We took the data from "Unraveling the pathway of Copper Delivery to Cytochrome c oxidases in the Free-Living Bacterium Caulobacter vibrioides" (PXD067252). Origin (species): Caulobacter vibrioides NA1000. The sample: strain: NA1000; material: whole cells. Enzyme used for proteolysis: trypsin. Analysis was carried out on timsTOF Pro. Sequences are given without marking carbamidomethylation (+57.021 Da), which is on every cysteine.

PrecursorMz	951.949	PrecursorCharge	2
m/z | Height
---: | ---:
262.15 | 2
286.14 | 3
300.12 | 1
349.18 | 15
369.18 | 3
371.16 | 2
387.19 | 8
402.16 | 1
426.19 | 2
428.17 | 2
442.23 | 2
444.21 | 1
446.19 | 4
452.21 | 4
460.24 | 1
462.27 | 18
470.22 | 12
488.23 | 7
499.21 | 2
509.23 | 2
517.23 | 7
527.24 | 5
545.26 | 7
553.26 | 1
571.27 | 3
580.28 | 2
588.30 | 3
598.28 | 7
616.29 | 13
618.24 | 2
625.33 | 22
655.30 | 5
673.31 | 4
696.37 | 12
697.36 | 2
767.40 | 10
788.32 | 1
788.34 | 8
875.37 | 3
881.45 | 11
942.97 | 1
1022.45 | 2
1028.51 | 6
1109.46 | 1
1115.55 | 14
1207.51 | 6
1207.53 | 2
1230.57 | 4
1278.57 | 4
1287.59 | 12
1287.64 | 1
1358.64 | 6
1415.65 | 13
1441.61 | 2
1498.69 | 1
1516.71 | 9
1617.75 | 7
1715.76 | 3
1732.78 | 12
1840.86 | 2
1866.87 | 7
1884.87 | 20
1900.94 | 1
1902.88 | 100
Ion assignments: 262.15 y2+; 286.14 b3+; 349.18 y3+; 369.18 b4-H2O+; 387.19 b4+; 460.24 a5+; 462.27 y4+; 470.22 b5-H2O+; 488.23 b5+; 527.24 b6-H2O+; 545.26 b6+; 588.30 a7+; 598.28 b7-H2O+; 616.29 b7+; 625.33 y5+; 655.30 b8-H2O+; 673.31 b8+; 696.37 y6+; 767.40 y7+; 788.34 b9+; 875.37 b10+; 881.45 y8+; 1022.45 b11+; 1028.51 y9+; 1115.55 y10+; 1230.57 y11+; 1278.57 b14+; 1287.59 y12+; 1358.64 y13+; 1415.65 y14+; 1441.61 b15+; 1498.69 y15-H2O+; 1516.71 y15+; 1617.75 y16+; 1715.76 y17-NH3+; 1732.78 y17+; 1902.88 precursor+
Sequence: AVDTTGAGDSFNAAYLSSR, 99%
Theoretical neutral mass: 1901.8755 Da
Bond coverage: 16 of 18
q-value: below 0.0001
From protein: 2-dehydro-3-deoxygluconokinase (CCNA_01110, A0A0H3C5K3)
Measured neutral mass: 1901.883 Da
Residues the ladder does not order: A1-V2, S18-R19